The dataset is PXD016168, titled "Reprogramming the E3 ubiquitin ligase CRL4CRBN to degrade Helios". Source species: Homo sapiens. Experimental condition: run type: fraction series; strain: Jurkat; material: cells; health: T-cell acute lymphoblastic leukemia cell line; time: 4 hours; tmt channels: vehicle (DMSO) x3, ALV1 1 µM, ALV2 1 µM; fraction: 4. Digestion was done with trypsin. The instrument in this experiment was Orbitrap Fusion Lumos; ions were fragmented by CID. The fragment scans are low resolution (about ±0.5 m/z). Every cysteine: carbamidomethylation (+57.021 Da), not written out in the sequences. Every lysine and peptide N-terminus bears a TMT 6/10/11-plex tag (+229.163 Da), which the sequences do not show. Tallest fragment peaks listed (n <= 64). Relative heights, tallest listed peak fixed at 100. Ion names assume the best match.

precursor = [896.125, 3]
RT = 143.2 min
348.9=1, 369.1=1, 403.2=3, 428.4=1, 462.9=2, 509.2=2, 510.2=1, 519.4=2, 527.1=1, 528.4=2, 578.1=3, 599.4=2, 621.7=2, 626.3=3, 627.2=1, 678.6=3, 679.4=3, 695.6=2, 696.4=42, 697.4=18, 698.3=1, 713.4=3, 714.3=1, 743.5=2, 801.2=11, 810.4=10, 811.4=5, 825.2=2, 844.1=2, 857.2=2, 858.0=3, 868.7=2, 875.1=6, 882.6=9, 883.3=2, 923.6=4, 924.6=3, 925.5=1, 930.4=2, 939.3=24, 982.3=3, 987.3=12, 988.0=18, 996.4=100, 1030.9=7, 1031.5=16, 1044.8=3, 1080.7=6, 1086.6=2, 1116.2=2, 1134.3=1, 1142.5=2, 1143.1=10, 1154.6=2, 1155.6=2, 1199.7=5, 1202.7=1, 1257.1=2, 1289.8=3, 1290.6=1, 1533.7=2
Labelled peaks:
403.2  y3
578.1  b8^2
696.4  y6
697.4  y6 13C
743.5  b11^2
801.2  b12^2
810.4  y7
811.4  y7 13C
882.6  b13^2
923.6  y8
939.3  b14^2
988.0  b15-NH3^2
996.4  b15^2
1142.5  b18^2
1154.6  b8
1155.6  b8 13C
Candidate sequences: {"VHNQFSLVSDEDYLNPPVIDR": "secure"}
Modifications: only the fixed ones | Elemental formula: C117[13C]4H185N30[15N]O38 | Calculated monoisotopic mass: 2685.3601 Da | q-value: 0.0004 | Protein: Intermembrane lipid transfer protein VPS13C (VPS13C, Q709C8) | Protein positions: 1271-1291 | Measured neutral mass: 2685.353 Da